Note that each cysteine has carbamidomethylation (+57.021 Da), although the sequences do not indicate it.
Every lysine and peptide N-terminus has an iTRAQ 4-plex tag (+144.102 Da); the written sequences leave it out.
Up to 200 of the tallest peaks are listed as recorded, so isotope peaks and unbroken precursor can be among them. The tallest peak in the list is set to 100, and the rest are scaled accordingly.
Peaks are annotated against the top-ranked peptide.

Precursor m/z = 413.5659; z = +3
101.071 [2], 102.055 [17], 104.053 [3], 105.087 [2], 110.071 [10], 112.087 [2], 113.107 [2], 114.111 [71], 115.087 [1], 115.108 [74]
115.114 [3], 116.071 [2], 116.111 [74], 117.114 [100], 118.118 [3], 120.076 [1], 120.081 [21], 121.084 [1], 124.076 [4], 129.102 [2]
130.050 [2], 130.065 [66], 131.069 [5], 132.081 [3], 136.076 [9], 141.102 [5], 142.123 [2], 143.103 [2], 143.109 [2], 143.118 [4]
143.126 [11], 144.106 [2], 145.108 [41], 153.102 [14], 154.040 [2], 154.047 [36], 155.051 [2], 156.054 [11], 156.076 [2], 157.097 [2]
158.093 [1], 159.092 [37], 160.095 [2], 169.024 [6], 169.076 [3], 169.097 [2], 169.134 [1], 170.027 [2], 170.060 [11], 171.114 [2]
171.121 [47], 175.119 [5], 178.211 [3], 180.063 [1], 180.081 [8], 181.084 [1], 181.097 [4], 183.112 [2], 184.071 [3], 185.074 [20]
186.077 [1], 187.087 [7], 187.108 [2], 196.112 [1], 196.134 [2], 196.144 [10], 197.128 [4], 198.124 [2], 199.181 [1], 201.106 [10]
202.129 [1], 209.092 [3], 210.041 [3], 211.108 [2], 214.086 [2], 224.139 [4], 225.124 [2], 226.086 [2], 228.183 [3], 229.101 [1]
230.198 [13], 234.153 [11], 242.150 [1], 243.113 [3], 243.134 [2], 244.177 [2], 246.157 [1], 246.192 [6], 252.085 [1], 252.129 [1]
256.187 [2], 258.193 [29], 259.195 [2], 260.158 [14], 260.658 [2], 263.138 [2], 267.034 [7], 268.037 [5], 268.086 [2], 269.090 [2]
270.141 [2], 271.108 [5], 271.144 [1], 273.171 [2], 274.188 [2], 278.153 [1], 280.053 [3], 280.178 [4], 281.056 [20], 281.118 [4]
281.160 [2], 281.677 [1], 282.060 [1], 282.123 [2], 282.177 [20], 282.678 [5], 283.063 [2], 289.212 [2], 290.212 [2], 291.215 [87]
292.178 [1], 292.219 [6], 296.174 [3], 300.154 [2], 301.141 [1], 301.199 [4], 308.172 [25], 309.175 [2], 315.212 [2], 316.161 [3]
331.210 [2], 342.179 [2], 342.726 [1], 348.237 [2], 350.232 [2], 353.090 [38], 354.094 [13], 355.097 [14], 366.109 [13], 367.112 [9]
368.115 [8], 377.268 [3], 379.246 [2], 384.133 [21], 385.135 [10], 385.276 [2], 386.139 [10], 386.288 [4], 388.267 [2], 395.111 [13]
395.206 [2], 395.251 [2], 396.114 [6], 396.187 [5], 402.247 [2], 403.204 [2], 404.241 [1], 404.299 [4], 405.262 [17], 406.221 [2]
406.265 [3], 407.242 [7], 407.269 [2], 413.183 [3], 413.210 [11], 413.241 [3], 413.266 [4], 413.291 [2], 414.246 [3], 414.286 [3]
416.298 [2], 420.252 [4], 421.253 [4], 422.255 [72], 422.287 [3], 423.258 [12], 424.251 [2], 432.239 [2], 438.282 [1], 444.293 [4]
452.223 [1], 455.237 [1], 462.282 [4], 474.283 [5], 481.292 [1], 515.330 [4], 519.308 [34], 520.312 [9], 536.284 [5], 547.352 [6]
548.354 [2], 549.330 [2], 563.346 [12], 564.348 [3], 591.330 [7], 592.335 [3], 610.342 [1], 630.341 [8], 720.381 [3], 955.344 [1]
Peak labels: 291.215: y_1, 422.255: y_2, 519.308: y_3, 260.158: y_3^2, 258.193: b_1, 405.262: b_2, 720.381: b_4, 274.188: y_1-NH3, 630.341: y_4-H2O, 230.198: a_1, 377.268: a_2, 563.346: a_3, 413.183: internal-WEP, 102.055: Imm-E, 104.053: Imm-M, 120.081: Imm-F, 159.092: Imm-W, 145.108: tag ion, 114.111: tag reporter, 115.108: tag reporter, 115.114: tag reporter, 116.111: tag reporter, 117.114: tag reporter, 118.118: tag reporter 13C, 121.084: Imm-F 13C, 160.095: Imm-W 13C, 259.195: b_1 13C, 260.658: y_3^2 13C, 292.219: y_1 13C, 406.265: b_2 13C, 423.258: y_2 13C, 520.312: y_3 13C, 564.348: a_3 13C
Best hit: LFWEPMK
Reliability: secure
Modifications: only the fixed ones | Chemical formula: C55[13C]6H91N11[15N]2O12S | Calculated monoisotopic mass: 1237.6773 Da | Error: -1.1 ppm | Explained intensity: 47% | Cleavages seen: 5 of 6 | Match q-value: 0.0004 | Source protein: Glutathione peroxidase 3 (Gpx3, P46412) | Species: Mus musculus

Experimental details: The sample material stems from Mus musculus. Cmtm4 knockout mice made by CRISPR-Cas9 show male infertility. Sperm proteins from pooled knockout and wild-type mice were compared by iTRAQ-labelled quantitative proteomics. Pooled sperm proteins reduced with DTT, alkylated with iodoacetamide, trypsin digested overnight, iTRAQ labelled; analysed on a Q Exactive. The sample: material: sperm; itraq mix: Cmtm4 knockout and wild type. The protease used was trypsin. What were the spectra measured on? Q Exactive.